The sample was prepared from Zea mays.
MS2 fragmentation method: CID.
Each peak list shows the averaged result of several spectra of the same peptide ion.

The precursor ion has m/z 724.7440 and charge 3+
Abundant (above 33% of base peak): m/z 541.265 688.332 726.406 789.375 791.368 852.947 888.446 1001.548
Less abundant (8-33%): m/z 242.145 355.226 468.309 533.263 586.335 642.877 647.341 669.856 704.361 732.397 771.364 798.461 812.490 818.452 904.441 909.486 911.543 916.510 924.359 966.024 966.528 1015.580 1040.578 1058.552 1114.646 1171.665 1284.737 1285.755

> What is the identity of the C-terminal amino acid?
Histidine, symbol H.

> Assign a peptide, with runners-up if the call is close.
AVALLPEHALVGLVTFGTQVH (prob. 99%)

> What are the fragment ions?
m/z 242.145: b3
m/z 355.226: b4
m/z 468.309: b5
m/z 541.265: y5
m/z 586.335: b12 2+
m/z 642.877: b13 2+
m/z 647.341: PEHALV internal
m/z 688.332: y6
m/z 771.364: y7-H2O
m/z 789.375: y7
m/z 852.947: y16 2+
m/z 888.446: y8
m/z 909.486: y17 2+
m/z 966.024: y18 2+
m/z 966.528: y18 2+ isotope
m/z 1015.580: b10
m/z 1058.552: y10
m/z 1114.646: b11
m/z 1171.665: b12
m/z 1284.737: b13
m/z 1285.755: b13 isotope

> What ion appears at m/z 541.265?
m/z: 541.265 | Ion: y5 | Description: the last 5 residues (GTQVH), charge 1+

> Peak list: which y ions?
y5, y6, y7, y8, y10, y16, y17 and y18.

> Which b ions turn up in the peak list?
b3, b4, b5, b10, b11, b12 and b13.